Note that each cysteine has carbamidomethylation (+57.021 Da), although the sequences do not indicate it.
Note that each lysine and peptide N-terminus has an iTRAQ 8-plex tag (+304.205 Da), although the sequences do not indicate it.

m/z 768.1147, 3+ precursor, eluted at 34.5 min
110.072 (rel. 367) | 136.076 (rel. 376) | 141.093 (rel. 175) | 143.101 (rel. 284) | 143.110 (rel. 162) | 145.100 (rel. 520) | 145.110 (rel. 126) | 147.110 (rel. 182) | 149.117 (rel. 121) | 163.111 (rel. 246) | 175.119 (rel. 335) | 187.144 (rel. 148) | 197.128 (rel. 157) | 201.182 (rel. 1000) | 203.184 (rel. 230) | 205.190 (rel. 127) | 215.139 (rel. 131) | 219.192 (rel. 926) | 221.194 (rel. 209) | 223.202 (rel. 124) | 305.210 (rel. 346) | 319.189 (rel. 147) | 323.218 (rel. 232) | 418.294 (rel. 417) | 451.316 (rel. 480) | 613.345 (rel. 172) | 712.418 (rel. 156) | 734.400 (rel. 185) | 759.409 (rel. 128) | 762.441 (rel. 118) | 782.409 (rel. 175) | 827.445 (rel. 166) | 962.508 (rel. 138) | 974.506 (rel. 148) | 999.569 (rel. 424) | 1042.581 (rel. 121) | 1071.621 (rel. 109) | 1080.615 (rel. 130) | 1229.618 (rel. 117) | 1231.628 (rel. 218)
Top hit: INSDIDEASGLKK, probability 0.90
Mods: only the fixed ones
Formula: C79[13C]21H172N25[15N]3O32
Error: -3.7 ppm
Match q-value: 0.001
From protein: Exosome complex component 10 homolog (C7M84_016684, A0A423SMF8)
Organism: Penaeus vannamei
Observed mass: 2301.322 Da
Interpreted peaks: 418.294 b1; 451.316 y1; 734.400 b4; 762.441 parent-NH3^3; 962.508 b6; 1231.628 b9-H2O

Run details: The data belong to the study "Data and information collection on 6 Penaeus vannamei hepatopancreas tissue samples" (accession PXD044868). The sample originates from Penaeus vannamei. Sample conditions: material: hepatopancreas; treatment: white spot syndrome virus infection; time: 12 h post infection. Peptides were produced with trypsin as the protease. The measurements were made on Q Exactive HF.